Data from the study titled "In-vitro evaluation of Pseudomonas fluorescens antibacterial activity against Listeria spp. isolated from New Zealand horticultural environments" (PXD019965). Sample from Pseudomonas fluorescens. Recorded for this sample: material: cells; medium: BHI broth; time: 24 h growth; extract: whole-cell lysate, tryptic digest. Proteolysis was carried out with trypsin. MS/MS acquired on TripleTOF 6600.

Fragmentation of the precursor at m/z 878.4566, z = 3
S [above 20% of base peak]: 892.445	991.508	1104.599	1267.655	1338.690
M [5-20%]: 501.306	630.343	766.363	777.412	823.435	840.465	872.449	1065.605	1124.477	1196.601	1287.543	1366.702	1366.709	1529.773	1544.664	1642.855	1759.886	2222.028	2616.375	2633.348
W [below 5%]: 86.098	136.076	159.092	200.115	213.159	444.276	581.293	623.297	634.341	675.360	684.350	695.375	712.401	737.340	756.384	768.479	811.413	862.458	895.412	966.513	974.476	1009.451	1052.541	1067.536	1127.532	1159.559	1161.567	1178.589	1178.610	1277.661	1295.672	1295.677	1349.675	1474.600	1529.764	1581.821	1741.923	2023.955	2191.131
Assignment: QSNLIRQPDGSVAYLVDFEGPSLK
Estimated probability: 0.99
Other possibilities: none in contention
Mods: none; Precursor mass error: -0.6 ppm; Intensity explained: 76%; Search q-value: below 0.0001; Observed mass: 2632.348 Da
Peaks accounted for: y4 at 444.276; y5 at 501.306; y6 at 630.343; y7 at 777.412; y8 at 892.445; y9 at 991.508; y10 at 1104.599; y11 at 1267.655; y11++ at 634.341; y12 at 1338.690; y15 at 1581.821; y20 at 2191.131; b6 at 712.401; b7 at 840.465; b9 at 1052.541; b11 at 1196.601; b12 at 1295.672; b13 at 1366.709; b14 at 1529.773; b15 at 1642.855; b16 at 1741.923; y9-NH3 at 974.476; b6-NH3 at 695.375; b7-NH3 at 823.435; b11-H2O at 1178.589; b12-H2O at 1277.661; b13-NH3 at 1349.675; b14-H2O++ at 756.384; b16-H2O++ at 862.458; precursor-H2O+++ at 872.449; precursor at 2633.348; int(LV) at 213.159; immonium L/I at 86.098; immonium Y at 136.076